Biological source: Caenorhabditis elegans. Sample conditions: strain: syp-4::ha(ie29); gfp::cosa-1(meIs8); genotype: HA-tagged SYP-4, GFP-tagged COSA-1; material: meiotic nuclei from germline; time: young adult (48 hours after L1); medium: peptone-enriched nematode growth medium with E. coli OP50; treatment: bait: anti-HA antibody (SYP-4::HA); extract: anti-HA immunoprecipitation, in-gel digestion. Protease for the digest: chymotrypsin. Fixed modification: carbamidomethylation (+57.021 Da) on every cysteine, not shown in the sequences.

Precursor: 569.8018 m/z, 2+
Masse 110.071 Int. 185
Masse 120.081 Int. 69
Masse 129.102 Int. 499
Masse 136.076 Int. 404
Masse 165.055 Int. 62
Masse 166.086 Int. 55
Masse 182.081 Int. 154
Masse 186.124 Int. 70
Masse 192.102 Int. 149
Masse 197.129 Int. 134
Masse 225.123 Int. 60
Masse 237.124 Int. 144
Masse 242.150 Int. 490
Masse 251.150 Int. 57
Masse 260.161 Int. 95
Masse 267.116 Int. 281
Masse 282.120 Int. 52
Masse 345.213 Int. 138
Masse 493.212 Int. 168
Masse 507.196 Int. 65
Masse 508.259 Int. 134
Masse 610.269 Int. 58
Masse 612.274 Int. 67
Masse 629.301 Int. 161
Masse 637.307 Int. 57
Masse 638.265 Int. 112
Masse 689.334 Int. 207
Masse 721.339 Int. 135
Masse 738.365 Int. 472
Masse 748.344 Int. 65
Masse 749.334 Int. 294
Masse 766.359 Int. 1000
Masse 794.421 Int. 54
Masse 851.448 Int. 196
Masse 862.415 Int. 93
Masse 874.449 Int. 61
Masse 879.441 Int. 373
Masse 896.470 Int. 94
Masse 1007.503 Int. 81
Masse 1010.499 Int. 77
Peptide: KNQNSGHIQL (confident, 99%)
Molecular formula: C47H79N17O16; Theoretical neutral mass: 1137.5891 Da; Error: -0.0 ppm; Matched intensity: 52%; Backbone bonds with an ion: 5 of 9; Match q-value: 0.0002; Source protein: Putative syntaxin-5 (syx-5, Q20797); Protein positions: 217-226; Species: Caenorhabditis elegans; Specificity: one end was not made by the enzyme
Fragment ions:
y2	260.161
y9	1010.499
b6	629.301
b7	766.359
b8	879.441
b9	1007.503
y2-H2O	242.150
b6-NH3	612.274
b7-H2O	748.344
b7-NH3	749.334
b8-NH3	862.415
a7	738.365
a8	851.448
internal SGH	282.120
H immonium	110.071